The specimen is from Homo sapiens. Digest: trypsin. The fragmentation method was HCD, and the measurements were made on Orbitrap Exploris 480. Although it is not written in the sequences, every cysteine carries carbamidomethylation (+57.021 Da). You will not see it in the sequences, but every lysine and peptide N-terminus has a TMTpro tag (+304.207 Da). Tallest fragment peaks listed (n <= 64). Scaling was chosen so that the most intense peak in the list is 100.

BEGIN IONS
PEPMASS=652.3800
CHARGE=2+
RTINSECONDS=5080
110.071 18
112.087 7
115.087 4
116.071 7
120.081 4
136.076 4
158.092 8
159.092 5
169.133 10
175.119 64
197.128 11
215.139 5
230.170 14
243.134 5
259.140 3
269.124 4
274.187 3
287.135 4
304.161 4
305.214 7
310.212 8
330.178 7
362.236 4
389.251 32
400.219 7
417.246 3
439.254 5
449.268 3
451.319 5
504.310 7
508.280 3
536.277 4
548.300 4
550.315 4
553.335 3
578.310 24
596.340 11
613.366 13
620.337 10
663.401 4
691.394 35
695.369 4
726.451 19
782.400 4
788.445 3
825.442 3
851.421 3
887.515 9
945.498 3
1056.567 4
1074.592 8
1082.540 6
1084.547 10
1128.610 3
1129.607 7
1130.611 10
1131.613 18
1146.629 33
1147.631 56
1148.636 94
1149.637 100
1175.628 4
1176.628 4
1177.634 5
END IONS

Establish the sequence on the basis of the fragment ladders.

Precursor (2+) at m/z 652.3800: neutral mass 1302.745 Da.

y ladder, read from the C-terminal end, beginning with water plus a proton (19.018):
y1 175.119: +156.101 = R
y2 304.161: +129.042 = E
y3 417.246: +113.085 = L/I
y5 613.366: +196.120 = a gap that fits P + V (order open)
y6 726.451: +113.085 = L/I
Last y ion to MH+: 577.30 = a gap that fits S + W, after taking off the terminal +304.21 (order open)

The b ions, taken from the N-terminus, build up from a proton (1.007):
b1 362.236: +361.229 = G with the terminal +304.21
b2 449.268: +87.032 = S
b3 578.310: +129.042 = E
b4 691.394: +113.084 = L/I
b5 788.445: +97.051 = P
b6 887.515: +99.070 = V
From the end of the b ladder to the whole peptide (MH+, less water): 398.23 = a stretch of undetermined residues

matched_peptide = GSELPVLER; calculated_mass = 1302.747 Da. The masses do not tell L from I, so that choice is not read from the ladders.

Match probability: 99%
Annotated peaks: 112.09 imm. R-NH3 | 158.09 y1-NH3 | 175.12 y1 | 287.14 y2-NH3 | 304.16 y2 | 305.21 tag ion | 310.21 internal-LPV | 362.24 b1 | 400.22 y3-NH3 | 417.25 y3 | 439.25 internal-ELPV | 449.27 b2 | 550.32 a3 | 578.31 b3 | 596.34 y5-NH3 | 613.37 y5 | 663.40 a4 | 691.39 b4 | 726.45 y6 | 788.45 b5 | 887.52 b6